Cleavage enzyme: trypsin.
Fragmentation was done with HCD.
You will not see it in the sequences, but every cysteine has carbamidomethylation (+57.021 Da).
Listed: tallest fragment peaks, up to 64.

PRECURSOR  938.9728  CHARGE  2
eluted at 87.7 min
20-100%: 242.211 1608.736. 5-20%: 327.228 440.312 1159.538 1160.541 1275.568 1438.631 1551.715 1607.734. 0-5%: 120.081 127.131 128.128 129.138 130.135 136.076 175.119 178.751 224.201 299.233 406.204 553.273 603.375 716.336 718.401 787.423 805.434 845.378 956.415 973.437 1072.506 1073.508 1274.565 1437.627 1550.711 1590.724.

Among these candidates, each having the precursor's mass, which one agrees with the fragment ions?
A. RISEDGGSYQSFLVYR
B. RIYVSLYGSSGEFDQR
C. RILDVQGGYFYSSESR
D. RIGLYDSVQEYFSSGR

Answer: D

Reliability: fairly confident, 90%
Labelled peaks:
mz,ion
1160.541,y10 13C
1607.734,y14
1159.538,y10
1275.568,y11 13C
1274.565,y11
716.336,y6
973.437,y8
1437.627,y12
175.119,y1
136.076,immonium Y
1073.508,y9 13C
845.378,y7
1072.506,y9
1550.711,y13
406.204,y4
553.273,y5
120.081,immonium F
956.415,y8-NH3